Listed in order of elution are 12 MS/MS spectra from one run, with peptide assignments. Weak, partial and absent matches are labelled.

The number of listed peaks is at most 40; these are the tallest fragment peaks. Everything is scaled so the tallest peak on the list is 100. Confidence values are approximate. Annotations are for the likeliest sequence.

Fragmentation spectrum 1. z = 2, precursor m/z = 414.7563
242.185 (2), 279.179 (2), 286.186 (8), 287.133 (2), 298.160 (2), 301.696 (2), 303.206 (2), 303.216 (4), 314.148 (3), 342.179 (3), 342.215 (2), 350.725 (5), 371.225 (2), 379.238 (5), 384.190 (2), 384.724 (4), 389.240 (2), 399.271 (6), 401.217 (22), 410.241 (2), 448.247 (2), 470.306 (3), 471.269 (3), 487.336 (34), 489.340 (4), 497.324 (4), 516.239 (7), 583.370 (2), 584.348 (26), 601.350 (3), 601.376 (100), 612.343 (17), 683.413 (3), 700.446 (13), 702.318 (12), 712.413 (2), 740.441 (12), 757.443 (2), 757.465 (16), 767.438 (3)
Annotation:
303.216: y2 +KR
487.336: y4 +AL
601.376: y5 +N
700.446: y6 +V
350.725: y6^2
757.465: y7 +G
379.238: y7^2
342.179: b4
286.186: y2-NH3
399.271: y3-NH3
470.306: y4-NH3
584.348: y5-NH3
683.413: y6-NH3
342.215: y6-NH3^2
740.441: y7-NH3
242.185: internal-LK
Peptide call: AGVNALKR [secure]
Calculated mass: 827.4977 Da
From protein: Isoprenyl transferase (uppS, Q9A707)

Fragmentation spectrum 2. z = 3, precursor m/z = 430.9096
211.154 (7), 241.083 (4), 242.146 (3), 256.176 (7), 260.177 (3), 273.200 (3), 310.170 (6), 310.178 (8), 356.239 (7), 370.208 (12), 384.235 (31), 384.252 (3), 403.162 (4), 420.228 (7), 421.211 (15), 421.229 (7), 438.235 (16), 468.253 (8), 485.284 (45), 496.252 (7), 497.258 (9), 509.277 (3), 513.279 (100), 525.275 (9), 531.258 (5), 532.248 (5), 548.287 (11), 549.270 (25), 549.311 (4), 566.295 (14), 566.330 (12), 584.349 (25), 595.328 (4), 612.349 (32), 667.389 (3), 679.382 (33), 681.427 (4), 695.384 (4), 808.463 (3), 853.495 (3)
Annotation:
310.178: y2 +YK
438.235: y3 +Q
566.295: y4 +Q
679.382: y5 +L
256.176: b2 +RV
384.235: b3 +Q
513.279: b4 +E
612.349: b5 +V
853.495: b7 +LQ
420.228: y3-H2O
421.211: y3-NH3
548.287: y4-H2O
549.270: y4-NH3
509.277: y8-H2O^2
496.252: b4-NH3
595.328: b5-NH3
356.239: a3
485.284: a4
584.349: a5
370.208: internal-LQQ
Peptide call: RVQEVLQQYK [secure]
Calculated mass: 1289.7092 Da
From protein: ATP synthase subunit beta (atpD, Q9A2V9)

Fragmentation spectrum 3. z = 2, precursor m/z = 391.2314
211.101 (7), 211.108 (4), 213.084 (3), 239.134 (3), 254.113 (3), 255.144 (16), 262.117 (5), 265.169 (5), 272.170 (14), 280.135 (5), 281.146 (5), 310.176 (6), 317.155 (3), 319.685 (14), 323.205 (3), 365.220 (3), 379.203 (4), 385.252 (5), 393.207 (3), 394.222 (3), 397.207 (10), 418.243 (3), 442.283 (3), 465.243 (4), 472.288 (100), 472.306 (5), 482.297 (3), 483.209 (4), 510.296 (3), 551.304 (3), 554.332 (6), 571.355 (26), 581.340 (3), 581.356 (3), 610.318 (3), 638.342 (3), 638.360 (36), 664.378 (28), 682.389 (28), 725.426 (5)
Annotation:
472.288: y4
571.355: y5 +V
211.108: b2 +[-17.0265]-QV
310.176: b3 +V
554.332: y5-NH3
Peptide call: [-17.0265]-QVVPVTR [uncertain]

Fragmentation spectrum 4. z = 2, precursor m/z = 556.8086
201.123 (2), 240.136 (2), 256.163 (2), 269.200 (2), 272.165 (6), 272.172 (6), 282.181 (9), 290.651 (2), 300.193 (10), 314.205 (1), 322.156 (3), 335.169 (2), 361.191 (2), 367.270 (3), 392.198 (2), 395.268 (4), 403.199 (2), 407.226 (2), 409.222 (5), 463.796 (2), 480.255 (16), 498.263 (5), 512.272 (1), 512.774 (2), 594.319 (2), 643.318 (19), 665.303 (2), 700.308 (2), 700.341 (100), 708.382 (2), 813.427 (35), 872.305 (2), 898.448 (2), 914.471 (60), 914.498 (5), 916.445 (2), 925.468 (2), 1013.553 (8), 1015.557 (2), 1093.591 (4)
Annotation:
409.222: y3 +AYR
480.255: y4 +A
643.318: y5 +Y
700.341: y6 +G
813.427: y7 +I
914.471: y8 +T
1013.553: y9 +V
300.193: b3 +VVT
392.198: y3-NH3
498.263: y9-H2O^2
282.181: b3-H2O
395.268: b4-H2O
201.123: internal-VT
Peptide call: VVTIGYAAYR [secure]
Calculated mass: 1111.6026 Da
From protein: Methyl-accepting chemotaxis protein (CCNA_00348, A0A0H3C535)

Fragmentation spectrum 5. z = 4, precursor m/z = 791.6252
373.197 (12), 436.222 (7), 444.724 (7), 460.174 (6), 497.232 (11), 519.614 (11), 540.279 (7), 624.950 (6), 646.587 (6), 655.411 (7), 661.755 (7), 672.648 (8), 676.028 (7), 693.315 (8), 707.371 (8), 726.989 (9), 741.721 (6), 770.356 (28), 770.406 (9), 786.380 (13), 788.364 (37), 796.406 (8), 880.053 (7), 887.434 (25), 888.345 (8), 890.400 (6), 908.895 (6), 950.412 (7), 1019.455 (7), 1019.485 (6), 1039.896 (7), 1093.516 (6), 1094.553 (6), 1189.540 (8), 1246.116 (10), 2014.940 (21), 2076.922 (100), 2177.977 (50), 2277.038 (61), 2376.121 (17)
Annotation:
770.356: y12^2
908.895: y14^2 +YN
2076.922: y16 +PY
2177.977: y17 +T
2277.038: y18 +V
2376.121: y19 +V
788.364: b8
887.434: b9 +V
497.232: b6-H2O
Peptide call: TVGADAC[+57.0215]LVVTPYYNRPSQEGM[+15.9949]YQHYK [uncertain]

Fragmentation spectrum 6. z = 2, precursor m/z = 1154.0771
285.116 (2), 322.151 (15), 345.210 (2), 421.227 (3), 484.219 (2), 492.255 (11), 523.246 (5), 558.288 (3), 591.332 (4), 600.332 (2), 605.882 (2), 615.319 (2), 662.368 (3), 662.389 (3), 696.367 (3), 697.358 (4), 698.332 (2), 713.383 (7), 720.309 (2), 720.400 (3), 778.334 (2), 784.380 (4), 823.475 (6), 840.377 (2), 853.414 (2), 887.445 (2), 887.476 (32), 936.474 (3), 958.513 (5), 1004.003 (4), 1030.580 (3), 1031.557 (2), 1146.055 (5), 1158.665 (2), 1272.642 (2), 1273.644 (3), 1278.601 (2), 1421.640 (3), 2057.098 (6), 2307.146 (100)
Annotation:
322.151: y2 +M[+15.9949]R
421.227: y3 +V
492.255: y4 +A
591.332: y5 +V
662.368: y6 +A
887.476: y9 +PAG
958.513: y10 +A
1272.642: y13 +NEA
558.288: b6
615.319: b7 +G
1278.601: b13
696.367: b8-H2O
697.358: b8-NH3
784.380: b9-NH3
2307.146: parent
1273.644: y13 isotope
Peptide call: STLANAGVSYANEAAPAGAVAVM[+15.9949]R [probable]
Calculated mass: 2306.1325 Da
From protein: Major facilitator superfamily transporter (CCNA_00025, A0A0H3C3L7)

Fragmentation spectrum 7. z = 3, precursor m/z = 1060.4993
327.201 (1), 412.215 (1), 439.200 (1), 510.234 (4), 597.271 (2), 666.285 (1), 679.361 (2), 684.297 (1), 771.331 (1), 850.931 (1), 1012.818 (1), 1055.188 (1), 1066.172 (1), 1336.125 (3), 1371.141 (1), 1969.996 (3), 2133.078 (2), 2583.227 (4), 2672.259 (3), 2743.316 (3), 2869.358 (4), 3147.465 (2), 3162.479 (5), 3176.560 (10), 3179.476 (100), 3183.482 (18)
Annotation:
679.361: y5
850.931: y14^2
1969.996: y17 +GLV
2133.078: y18 +Y
2583.227: y22
1371.141: y24^2 +AS
2869.358: y25 +Q
439.200: b3 +FYQ
510.234: b4 +A
597.271: b5 +S
684.297: b6 +S
771.331: b7 +S
666.285: b6-H2O
3179.476: parent
Peptide call: FYQASSSEM[+15.9949]YGLVQHPIQSETTPFYPR [probable]
Calculated mass: 3178.4706 Da
From protein: GDP-mannose 4,6-dehydratase (gmd, O85352)

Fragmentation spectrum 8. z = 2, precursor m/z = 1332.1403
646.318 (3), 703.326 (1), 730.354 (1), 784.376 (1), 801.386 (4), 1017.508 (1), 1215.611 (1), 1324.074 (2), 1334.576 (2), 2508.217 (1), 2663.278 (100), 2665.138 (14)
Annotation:
646.318: y5
730.354: b7
801.386: b8 +A
1215.611: b12
784.376: b8-NH3
2663.278: parent
Peptide call: GVTVNC[+57.0215]VAPGFIASPM[+15.9949]TDALNEQQK [uncertain]

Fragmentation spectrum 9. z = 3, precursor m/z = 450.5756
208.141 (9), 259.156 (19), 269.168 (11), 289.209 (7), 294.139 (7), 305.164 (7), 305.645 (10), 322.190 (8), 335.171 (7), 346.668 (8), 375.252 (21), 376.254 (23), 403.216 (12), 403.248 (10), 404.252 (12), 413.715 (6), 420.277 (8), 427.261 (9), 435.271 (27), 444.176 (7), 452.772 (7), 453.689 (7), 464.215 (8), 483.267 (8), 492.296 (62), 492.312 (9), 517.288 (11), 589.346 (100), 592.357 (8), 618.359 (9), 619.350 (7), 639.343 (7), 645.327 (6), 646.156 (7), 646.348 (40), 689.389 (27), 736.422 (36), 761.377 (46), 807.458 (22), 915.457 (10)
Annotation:
322.190: y2 +FR
435.271: y3 +I
492.296: y4 +G
589.346: y5 +P
403.248: b3 +RFV
646.348: b5 +WG
761.377: b6 +D
915.457: b8 +PG
305.164: y2-NH3
375.252: a3
Peptide call: RFVWGDPGIFR [secure]
Calculated mass: 1348.7040 Da
From protein: Metal-dependent hydrolase (CCNA_01406, A0A0H3C6G1)

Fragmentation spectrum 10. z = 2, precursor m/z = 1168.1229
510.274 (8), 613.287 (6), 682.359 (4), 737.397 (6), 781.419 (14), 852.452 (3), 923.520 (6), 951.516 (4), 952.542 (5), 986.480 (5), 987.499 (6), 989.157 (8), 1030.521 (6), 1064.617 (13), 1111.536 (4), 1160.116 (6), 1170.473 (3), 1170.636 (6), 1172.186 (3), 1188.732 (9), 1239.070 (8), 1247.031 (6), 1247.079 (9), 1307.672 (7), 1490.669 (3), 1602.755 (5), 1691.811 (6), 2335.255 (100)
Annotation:
510.274: b5
682.359: b7 +AT
781.419: b8 +V
852.452: b9 +A
951.516: b10 +V
1064.617: b11 +L
2335.255: parent
Peptide call: IHTSAATVAVLPEAEDVEIEIK [probable]
Calculated mass: 2334.2319 Da
From protein: Peptide chain release factor 1 (prfA, Q9A9V5)

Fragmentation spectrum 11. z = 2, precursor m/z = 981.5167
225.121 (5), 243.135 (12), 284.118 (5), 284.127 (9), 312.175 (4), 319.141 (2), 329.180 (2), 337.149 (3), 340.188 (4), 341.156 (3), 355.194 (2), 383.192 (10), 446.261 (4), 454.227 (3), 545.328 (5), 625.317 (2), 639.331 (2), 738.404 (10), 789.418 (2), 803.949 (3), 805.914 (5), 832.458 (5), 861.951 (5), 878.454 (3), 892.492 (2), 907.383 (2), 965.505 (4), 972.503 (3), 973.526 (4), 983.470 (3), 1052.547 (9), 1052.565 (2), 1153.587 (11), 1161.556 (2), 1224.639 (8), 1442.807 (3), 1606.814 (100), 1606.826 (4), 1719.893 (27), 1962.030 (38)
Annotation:
446.261: y4
545.328: y5 +V
832.458: y7 +TW
1052.547: y9 +GY
1153.587: y10 +T
1224.639: y11 +A
1606.814: y15
1719.893: y16 +L
243.135: b2 +EL
639.331: b6
738.404: b7 +V
225.121: b2-H2O
892.492: b9-H2O
972.503: parent-H2O^2
1962.030: parent
284.127: internal-PGE
329.180: internal-VATG
383.192: internal-PGEV
454.227: internal-PGEVA
Peptide call: ELLPGEVATGYTWVGELK [secure]
Calculated mass: 1961.0146 Da
From protein: Thioesterase (CCNA_02592, A0A0H3CAX7)

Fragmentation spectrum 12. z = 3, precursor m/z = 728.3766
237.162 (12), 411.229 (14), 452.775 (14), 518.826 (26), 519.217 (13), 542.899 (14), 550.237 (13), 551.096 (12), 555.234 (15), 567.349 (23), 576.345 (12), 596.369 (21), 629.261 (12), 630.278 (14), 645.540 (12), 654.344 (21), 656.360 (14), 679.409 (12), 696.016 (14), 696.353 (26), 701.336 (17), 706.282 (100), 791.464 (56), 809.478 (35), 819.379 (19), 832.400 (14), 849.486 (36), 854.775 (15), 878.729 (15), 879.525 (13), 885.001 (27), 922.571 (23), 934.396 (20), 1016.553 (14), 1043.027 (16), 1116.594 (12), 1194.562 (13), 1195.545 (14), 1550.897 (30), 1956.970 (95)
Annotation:
706.282: y6
819.379: y7 +L
934.396: y8 +D
809.478: b7
922.571: b8 +L
791.464: b7-H2O
452.775: b8-H2O^2
Peptide call: ELKPDLILLDVDLPDM[+15.9949]DGR [probable]
Calculated mass: 2182.1191 Da
From protein: Two-component response regulator cenR (cenR, A0A0H3CEJ4)

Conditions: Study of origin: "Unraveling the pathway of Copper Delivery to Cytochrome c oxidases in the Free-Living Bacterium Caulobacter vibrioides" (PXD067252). Sampled organism(s): Caulobacter vibrioides NA1000. The sample: strain: NA1000; material: whole cells. Protease: trypsin. Tandem mass spectra were obtained on timsTOF Pro.